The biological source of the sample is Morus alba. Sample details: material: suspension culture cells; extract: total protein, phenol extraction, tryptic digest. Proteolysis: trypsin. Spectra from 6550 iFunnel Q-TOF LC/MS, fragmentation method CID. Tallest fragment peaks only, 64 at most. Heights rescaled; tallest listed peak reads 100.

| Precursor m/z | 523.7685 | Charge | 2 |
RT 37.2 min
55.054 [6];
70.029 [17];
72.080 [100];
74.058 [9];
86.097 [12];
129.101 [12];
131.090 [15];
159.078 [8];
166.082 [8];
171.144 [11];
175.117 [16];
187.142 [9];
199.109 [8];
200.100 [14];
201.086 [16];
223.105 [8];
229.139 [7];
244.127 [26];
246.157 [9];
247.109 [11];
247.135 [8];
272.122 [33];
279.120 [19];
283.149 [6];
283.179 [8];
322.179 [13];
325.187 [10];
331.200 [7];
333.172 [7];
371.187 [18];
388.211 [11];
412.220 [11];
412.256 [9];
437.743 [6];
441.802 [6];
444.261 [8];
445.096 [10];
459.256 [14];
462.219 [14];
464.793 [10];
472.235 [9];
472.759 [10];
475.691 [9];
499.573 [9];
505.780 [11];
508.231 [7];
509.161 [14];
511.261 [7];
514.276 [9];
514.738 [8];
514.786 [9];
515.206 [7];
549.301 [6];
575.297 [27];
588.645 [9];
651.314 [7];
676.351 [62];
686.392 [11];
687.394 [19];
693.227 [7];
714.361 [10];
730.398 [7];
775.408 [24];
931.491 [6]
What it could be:
* N(deam)GVVTLEEGK | 0.90
PTMs: deamidation on N1
Chemical formula: C44H75N11O18
Monoisotopic mass: 1045.5292 Da
Mass error: -6.4 ppm
Explained intensity: 44%
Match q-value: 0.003
From protein: Chaperonin 60 subunit beta 2 (L484_005071, W9RVQ7)
Protein positions: 229-238
Order not fixed by the main ion series: E8-K10
Peak identities:
333.172: y3
462.219: y4
575.297: y5
676.351: y6
775.408: y7
388.211: y7^2
437.743: y8^2
931.491: y9
272.122: b3
371.187: b4
472.235: b5
714.361: b7
129.101: y1-18
244.127: a3
72.080: Imm-V
86.097: Imm-L/I